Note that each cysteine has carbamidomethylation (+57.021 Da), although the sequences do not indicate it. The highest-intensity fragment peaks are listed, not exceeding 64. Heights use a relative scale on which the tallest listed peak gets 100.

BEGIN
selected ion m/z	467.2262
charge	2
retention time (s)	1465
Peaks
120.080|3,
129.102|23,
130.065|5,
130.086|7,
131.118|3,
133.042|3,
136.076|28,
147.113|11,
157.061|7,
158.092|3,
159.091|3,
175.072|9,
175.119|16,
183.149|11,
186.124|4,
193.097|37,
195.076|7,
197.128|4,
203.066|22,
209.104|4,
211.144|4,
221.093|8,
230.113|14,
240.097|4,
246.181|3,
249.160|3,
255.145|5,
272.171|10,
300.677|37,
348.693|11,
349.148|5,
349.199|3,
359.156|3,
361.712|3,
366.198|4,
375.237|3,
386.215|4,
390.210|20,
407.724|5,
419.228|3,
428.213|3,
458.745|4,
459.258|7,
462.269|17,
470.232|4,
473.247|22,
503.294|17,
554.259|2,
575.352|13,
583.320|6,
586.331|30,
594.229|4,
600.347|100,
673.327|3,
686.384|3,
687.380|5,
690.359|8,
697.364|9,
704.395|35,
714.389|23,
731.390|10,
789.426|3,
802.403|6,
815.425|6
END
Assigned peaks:
  175.119 y1 +R
  390.210 y3 +TN
  503.294 y4 +I
  600.347 y5 +P
  300.677 y5^2
  731.390 y6 +M
  366.198 y6^2
  203.066 b2 +SD
  158.092 y1-NH3
  583.320 y5-NH3
  175.072 a2
Candidates, best first: {"SDMPITNR": "very strong, 99%"}
Elemental formula: C37H64N12O14S
Monoisotopic mass: 932.4386 Da
Intensity explained: 35%
From protein: protein-glutamine gamma-glutamyltransferase (f13a1b, A0A8C4F060)
Protein positions: 264-271
Observed mass: 932.438 Da
Probable second peptide in the scan: GYQLSNPR, 2+, precursor 467.74. Ions: b2 221.093, y2 272.171, b3 349.148, y3 386.215, y4 473.247, y5 586.331, y6 714.389

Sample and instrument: Species of origin: Dicentrarchus labrax. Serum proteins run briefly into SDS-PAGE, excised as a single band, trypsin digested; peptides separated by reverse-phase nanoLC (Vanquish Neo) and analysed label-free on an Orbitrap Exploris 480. Sample details: material: blood serum. Proteins were digested with trypsin. Instrument: Orbitrap Exploris 480.